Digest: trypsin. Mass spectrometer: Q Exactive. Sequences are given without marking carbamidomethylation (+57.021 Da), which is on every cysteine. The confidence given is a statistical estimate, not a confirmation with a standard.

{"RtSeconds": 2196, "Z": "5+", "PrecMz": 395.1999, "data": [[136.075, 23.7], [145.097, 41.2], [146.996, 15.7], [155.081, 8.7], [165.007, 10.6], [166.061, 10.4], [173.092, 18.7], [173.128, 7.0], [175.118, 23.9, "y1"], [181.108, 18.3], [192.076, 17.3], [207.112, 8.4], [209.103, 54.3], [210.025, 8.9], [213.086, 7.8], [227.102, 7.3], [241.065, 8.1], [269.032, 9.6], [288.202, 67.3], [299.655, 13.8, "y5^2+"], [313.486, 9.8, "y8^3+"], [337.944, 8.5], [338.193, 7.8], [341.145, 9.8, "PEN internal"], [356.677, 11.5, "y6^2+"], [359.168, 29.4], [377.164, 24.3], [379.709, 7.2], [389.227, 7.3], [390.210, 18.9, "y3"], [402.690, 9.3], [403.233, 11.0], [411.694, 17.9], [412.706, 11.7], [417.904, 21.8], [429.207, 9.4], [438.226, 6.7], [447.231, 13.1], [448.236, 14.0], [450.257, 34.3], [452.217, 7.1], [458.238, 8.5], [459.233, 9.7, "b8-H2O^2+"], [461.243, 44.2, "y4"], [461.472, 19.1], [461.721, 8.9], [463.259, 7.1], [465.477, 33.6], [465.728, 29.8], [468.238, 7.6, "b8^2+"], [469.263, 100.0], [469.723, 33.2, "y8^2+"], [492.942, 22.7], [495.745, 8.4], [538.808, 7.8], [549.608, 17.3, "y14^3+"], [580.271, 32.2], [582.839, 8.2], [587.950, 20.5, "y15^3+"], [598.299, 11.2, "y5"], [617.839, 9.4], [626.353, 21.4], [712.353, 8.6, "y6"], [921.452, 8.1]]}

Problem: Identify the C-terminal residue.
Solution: It is arginine (R).

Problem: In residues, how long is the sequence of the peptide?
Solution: Residue count: 17.

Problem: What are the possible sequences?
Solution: IPDHQRTSVPENHAQSR (99%)

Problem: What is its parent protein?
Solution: Serine/arginine repetitive matrix protein 2 (SRRM2, Q9UQ35, Homo sapiens), residues 2164 to 2180.

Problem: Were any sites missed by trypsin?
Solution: Number missed: 1, directly after R6.

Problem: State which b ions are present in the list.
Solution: b8.

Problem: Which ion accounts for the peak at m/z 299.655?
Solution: The m/z 299.655 peak is y5^2+, meaning the last 5 residues (HAQSR), charge 2+.